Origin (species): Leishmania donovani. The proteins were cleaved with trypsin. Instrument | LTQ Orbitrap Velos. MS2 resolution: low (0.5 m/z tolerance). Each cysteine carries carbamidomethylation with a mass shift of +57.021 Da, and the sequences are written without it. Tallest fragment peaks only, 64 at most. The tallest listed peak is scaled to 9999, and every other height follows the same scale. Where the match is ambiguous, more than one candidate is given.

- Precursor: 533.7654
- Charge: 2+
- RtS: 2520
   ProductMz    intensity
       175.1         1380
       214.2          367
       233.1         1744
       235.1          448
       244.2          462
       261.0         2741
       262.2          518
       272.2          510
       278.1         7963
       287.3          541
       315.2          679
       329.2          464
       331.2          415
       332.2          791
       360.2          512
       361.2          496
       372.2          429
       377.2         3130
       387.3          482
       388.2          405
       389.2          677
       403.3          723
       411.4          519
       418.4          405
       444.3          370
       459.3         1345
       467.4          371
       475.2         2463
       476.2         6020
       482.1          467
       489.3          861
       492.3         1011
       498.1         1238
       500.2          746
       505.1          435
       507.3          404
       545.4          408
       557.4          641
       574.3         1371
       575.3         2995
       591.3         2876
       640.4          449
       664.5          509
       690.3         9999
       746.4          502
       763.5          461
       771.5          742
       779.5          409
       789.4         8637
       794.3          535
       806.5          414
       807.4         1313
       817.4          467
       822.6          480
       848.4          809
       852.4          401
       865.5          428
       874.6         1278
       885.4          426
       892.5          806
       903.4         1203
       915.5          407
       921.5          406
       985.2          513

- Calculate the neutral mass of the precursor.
  That works out to 1065.516 Da: (m/z − 1.00728) × 2.

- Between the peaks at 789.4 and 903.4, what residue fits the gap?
  Observed 114.0, residue mass 114.0, matched to asparagine (N).

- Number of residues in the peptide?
  It contains 9 residues.

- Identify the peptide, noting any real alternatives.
  YNVDVSQNK [high]

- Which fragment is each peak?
  389.2	y3
476.2	y4
575.3	y5
690.3	y6
789.4	y7
903.4	y8
278.1	b2
377.2	b3
492.3	b4
591.3	b5
806.5	b7
244.2	y2-NH3
372.2	y3-NH3
459.3	y4-NH3
885.4	y8-H2O
360.2	b3-NH3
475.2	b4-NH3
574.3	b5-NH3
261.0	b2-NH3 or y2